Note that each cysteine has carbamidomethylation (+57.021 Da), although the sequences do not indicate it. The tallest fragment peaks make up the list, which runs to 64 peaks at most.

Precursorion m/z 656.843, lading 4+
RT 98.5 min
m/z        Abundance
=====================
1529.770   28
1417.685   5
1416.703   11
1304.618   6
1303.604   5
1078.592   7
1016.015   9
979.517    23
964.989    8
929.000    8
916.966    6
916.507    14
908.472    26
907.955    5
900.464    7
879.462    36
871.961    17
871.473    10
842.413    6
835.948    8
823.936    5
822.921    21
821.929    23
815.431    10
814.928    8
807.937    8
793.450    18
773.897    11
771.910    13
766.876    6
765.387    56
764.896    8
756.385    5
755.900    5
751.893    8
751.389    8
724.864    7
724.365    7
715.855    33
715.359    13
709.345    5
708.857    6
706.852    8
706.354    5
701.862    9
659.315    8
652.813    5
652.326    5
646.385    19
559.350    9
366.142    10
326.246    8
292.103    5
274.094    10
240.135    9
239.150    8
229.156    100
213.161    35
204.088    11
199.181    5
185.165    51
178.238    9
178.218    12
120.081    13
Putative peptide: QKPQITEEQLETVVADFSGLLEK + a sodium ion in place of a proton (+21.982 Da) (site open)
Certainty: 0.90
Precursor neutral mass: 2623.343 Da
Annotation:
imm(F) 120.081
b2-H2O 239.150
b2-NH3 240.135
y5 559.350
y6 646.385
y13-H2O++ 706.354
y13-NH3++ 706.852
y13++ 715.359
b12-NH3++ 715.855
b12++ 724.365
b12++ iso1 724.864
b13-H2O++ 764.896
b13-NH3++ 765.387
y14++ 771.910
b13++ 773.897
y7 793.450
b14-NH3++ 814.928
b14-NH3++ iso1 815.431
y15++ 835.948
y16++ 900.464
b16-NH3++ 907.955
y8 908.472
y17++ 964.989
y9 979.517
y10 1078.592
b13-NH3 1529.770

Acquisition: The peptides result from digestion with trypsin. Instrument: Orbitrap Fusion Lumos, HCD.